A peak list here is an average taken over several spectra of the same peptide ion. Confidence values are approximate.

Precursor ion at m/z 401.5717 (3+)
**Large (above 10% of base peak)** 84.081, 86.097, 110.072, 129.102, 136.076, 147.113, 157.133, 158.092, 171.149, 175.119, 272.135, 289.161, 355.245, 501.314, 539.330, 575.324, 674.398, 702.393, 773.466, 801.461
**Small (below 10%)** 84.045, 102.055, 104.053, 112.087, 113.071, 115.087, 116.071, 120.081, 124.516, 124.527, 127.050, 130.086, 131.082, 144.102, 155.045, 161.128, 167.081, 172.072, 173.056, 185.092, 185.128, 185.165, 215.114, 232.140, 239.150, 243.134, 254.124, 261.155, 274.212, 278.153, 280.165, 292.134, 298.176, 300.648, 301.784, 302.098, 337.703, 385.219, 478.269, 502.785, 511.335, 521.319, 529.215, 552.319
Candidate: VVRPSYVLGGR [0.99]
Molecular formula: C54H91N17O14
Theoretical neutral mass: 1201.6931 Da
From protein: Carbamoyl phosphate synthase large chain (carB, P00968)
Annotated peaks:
175.119: y1
232.140: y2
289.161: y3
501.314: y5
502.785: y9++
552.319: y10++
355.245: b3
539.330: b5
702.393: b6
801.461: b7
158.092: y1-NH3
215.114: y2-NH3
272.135: y3-NH3
385.219: y4-NH3
521.319: b5-H2O
171.149: a2
511.335: a5
674.398: a6
773.466: a7
167.081: internal PS-H2O
185.092: internal PS
86.097: immonium L/I
112.087: immonium R-NH3
136.076: immonium Y

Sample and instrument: Sample origin: Escherichia coli. Fragmentation was carried out by HCD.